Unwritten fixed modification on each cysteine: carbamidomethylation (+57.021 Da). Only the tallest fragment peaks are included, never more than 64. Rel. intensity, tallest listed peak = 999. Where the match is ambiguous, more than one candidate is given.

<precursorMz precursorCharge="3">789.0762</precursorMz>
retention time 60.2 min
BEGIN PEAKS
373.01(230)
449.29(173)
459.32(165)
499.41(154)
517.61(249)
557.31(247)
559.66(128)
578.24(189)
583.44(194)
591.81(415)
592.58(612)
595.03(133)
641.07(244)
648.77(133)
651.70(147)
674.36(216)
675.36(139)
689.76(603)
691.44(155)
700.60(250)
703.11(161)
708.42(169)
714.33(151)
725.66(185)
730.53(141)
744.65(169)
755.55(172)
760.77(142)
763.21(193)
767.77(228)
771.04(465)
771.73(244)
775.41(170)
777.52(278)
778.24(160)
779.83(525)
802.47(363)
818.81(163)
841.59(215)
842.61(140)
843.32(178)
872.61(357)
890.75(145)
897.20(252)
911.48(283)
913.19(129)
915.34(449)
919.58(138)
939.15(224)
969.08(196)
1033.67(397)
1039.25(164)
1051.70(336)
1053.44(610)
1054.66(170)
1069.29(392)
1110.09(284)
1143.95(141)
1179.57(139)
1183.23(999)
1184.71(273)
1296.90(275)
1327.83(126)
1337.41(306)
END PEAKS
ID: EVAEDPLSDLNPGLLDQEAVLK
Confidence in the match: 99%
Lower-ranked matches: none
Error: +0.3 ppm
Backbone bonds with an ion: 10 of 21
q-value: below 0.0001
Stretches of unproven order: E1-A3, L7-S8, D9-L10, P12-G13, L15-V20, L21-K22
Matched peaks:
m/z 591.81: y11(2+)
m/z 592.58: b11(2+)
m/z 641.07: b6
m/z 648.77: y12(2+)
m/z 725.66: b14(2+)
m/z 763.21: y14(2+)
m/z 911.48: y17(2+)
m/z 915.34: y8
m/z 969.08: y18(2+)
m/z 1033.67: y19(2+)
m/z 1053.44: b20(2+)
m/z 1069.29: b10
m/z 1110.09: b21(2+) or y21-17(2+)
m/z 1183.23: b11
m/z 1337.41: b13

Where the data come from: Sampled organism(s): Verticillium longisporum. Conditions of this sample: strain: Vl43; material: culture supernatant (exoproteome); medium: simulated xylem medium; time: 4 days in test medium after 4 days pre-culture. The peptides result from digestion with trypsin. Acquisition: CID on LTQ Orbitrap Velos. Fragment m/z values are accurate only to about 0.5.